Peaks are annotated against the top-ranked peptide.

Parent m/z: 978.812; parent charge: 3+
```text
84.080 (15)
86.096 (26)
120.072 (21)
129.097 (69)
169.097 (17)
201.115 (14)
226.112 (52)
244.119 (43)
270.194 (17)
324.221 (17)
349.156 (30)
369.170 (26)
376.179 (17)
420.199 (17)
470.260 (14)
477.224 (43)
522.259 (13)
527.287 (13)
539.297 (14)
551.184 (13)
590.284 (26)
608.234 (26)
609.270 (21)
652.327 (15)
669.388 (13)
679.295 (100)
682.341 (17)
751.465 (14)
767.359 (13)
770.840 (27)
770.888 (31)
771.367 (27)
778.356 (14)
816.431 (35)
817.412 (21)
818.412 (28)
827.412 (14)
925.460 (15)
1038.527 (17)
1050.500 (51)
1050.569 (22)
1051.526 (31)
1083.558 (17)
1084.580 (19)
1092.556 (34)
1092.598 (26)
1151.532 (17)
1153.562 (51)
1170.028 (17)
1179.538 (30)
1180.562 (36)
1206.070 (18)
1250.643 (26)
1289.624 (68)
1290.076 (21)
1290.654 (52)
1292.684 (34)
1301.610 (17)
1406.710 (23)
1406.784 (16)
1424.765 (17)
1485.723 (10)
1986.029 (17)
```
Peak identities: 477.22 (y5), 679.30 (y7), 925.46 (y9), 1038.53 (y10), 1153.56 (y11), 1289.62 (y24^2), 1406.71 (b13), 84.08 (imm. K-NH3), 86.10 (imm. L/I)
Best candidate: IDKPAAEPDRVVDEVFDLFVAMGASDK [probable, 90%]
Molecular formula: C130H204N32O43S | Calculated monoisotopic mass: 2933.4481 Da | Explained intensity: 22% | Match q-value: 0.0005 | Source protein: Large ribosomal subunit assembly factor BipA (bipA, O25225) | Residues: 129-155 | Organism: Helicobacter pylori | Observed mass: 2933.414 Da | Residues the ladder does not order: I1-K3, P4-D13, E14-F16, F19-V20, A21-M22, G23-K27

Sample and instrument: Recorded for this sample: organism: Helicobacter pylori. The proteins underwent trypsin digestion.